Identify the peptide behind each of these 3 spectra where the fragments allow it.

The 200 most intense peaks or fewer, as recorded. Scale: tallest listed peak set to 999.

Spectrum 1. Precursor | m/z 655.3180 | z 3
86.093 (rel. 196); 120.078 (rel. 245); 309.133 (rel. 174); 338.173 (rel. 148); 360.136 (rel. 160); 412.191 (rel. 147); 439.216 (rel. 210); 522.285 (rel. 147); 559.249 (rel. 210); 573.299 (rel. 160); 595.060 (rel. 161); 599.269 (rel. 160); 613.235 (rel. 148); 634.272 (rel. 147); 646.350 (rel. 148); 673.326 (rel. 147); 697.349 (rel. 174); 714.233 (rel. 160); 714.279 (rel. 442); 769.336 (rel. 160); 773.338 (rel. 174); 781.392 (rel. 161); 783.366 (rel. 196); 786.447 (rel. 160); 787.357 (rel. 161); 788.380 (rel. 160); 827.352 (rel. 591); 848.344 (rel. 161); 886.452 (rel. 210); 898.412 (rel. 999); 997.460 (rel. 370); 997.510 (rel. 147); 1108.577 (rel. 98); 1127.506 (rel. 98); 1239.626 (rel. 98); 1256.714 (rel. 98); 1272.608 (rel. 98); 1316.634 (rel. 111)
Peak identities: no ion series assigned
Match: not identified

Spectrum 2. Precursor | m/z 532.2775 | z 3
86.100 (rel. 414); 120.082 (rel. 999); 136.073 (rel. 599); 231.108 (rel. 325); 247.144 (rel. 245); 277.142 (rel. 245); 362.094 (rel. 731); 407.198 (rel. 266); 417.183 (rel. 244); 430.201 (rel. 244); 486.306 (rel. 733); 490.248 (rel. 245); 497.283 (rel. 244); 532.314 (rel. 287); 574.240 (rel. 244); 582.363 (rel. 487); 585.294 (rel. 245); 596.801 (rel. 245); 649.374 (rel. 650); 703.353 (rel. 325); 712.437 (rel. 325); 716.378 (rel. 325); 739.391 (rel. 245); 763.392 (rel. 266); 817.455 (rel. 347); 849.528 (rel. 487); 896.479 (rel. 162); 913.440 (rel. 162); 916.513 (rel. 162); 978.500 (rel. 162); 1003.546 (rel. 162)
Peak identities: no ion series assigned
Match: unknown

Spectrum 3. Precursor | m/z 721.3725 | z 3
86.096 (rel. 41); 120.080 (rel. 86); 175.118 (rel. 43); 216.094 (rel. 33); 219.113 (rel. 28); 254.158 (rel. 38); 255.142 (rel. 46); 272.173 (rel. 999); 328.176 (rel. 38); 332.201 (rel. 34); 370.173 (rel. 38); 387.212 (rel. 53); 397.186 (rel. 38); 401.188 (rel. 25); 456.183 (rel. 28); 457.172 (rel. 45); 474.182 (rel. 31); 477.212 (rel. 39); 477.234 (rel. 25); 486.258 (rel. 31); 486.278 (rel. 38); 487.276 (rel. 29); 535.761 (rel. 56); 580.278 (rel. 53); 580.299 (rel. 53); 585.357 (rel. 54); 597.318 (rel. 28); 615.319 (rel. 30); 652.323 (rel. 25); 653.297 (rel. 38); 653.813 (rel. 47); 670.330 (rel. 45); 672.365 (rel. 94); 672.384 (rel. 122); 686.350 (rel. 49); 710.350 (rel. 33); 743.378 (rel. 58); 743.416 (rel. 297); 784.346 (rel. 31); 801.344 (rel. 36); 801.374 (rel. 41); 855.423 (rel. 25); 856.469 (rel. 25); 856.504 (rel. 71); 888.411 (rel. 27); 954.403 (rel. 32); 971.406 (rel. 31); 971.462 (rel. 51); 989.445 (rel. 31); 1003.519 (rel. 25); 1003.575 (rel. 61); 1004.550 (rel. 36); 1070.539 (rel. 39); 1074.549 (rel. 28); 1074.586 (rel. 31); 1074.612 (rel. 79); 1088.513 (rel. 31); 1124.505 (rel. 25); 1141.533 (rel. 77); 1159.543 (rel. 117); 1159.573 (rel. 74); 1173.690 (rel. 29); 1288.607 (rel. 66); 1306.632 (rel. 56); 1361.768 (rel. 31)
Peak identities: no ion series assigned
Match: no reliable match

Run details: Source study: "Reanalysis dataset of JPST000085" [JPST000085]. Sample origin: Homo sapiens. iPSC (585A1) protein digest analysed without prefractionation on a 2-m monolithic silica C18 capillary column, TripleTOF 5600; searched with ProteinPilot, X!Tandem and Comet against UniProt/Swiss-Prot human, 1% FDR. Enzyme: trypsin. The data come from TripleTOF 5600.